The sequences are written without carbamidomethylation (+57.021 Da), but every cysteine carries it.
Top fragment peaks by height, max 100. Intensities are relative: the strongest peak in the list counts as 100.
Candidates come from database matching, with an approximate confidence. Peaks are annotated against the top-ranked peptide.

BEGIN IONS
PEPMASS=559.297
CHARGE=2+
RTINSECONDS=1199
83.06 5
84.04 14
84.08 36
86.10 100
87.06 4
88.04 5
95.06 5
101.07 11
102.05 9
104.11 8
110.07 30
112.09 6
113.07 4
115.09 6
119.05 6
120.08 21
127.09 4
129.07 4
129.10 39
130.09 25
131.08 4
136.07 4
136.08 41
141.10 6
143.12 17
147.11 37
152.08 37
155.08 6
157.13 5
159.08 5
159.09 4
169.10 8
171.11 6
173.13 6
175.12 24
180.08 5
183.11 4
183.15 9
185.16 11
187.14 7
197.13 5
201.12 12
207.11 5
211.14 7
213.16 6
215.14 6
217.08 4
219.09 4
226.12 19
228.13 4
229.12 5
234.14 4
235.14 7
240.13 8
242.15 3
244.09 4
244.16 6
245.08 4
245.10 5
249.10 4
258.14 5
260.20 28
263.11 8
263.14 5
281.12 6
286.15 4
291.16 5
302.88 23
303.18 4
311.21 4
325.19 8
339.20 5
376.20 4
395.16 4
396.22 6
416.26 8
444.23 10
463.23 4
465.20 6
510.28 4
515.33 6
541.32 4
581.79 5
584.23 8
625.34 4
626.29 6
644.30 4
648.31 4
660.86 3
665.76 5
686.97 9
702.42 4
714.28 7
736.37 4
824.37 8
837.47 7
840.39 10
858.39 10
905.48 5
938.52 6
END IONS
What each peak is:
y1 +K 147.11
y2 +I 260.20
y7 837.47
y8 +T 938.52
b1 +[+42.0106]-H 180.08
b2 +T 281.12
b5 +LSY 644.30
b7 +VD 858.39
y1-H2O 129.10
y1-NH3 130.09
b2-H2O 263.11
b3-H2O 376.20
b4-H2O 463.23
b5-H2O 626.29
b7-H2O 840.39
a1 152.08
internal SYVD 465.20
imm. K-NH3 84.08
imm. L/I 86.10
imm. D 88.04
imm. H 110.07
imm. Y 136.08
Possible peptides:
* [+42.0106]-HTLSYVDIK (prob. 0.90)
Mods: acetylation on the N-terminus; Backbone bonds with an ion: 5 of 8; Species: Mus musculus; Stretches of unproven order: L3-Y5, V6-D7

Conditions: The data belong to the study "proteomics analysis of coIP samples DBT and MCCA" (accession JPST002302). The sample material stems from Mus musculus. Co-immunoprecipitation proteomics from mouse hearts to examine interaction partners of BCKDH complex component DBT and of MCCA in wild type versus mitolnc-deficient mice. Specific antibody pull-downs are compared with IgG control pull-downs, with three biological replicates per group, each analysed as several runs. Sample details: genotype: wild type; treatment: anti-MCCA antibody pull-down. Proteins were digested with trypsin. The instrument was Q Exactive, and the fragmentation method was HCD.